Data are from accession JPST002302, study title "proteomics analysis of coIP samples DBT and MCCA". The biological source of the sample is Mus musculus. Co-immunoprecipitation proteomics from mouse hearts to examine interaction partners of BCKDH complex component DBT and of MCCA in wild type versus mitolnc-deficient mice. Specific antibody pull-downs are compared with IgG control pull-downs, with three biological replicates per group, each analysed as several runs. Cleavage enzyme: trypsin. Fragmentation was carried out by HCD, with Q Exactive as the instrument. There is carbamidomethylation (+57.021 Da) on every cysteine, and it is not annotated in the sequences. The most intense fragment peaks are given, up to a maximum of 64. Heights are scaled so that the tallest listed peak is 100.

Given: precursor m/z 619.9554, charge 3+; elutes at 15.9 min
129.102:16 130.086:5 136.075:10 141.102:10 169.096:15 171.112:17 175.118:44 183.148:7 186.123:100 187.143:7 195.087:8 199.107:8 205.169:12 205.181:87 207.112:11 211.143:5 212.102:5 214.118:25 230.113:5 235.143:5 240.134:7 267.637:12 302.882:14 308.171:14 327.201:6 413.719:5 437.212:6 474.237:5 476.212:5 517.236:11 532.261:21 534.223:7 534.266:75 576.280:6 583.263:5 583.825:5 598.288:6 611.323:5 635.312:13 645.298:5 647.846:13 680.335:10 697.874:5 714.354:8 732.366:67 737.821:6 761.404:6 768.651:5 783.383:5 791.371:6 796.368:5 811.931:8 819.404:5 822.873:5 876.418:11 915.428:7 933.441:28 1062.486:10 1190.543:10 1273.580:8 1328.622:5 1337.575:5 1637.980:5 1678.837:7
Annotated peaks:
| m/z | ion |
|---|---|
| 171.11 | int(LG) |
| 175.12 | y1+ |
| 186.12 | a2+ |
| 195.09 | int(GH) |
| 199.11 | int(PT) |
| 214.12 | b2+ |
| 267.64 | y4++ |
| 308.17 | int(LGH) |
| 327.20 | b3+ |
| 437.21 | y3+ |
| 517.24 | y4-NH3+ |
| 534.27 | y4+ |
| 635.31 | y5+ |
| 714.35 | y6-H2O+ |
| 732.37 | y6+ |
| 737.82 | y13++ |
| 796.37 | b7+ |
| 819.40 | y7+ |
| 822.87 | y15++ |
| 876.42 | y8+ |
| 915.43 | y9-H2O+ |
| 933.44 | y9+ |
| 1062.49 | y10+ |
| 1190.54 | y11+ |
| 1273.58 | y12-CH4SO+ |
| 1337.58 | y12+ |
Proposed sequence: NVLGHM(+15.99)QQ(+0.98)GGSPTPFDR (good)
Mods: oxidation on M6 and deamidation on Q8; Molecular formula: C78H120N24O27S; Theoretical neutral mass: 1856.8475 Da; Intensity explained: 58%; Bonds covered: 14 of 16; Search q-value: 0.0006; Organism: Mus musculus; Measured neutral mass: 1856.844 Da; Residues whose order the peaks leave open: N1-V2, F15-D16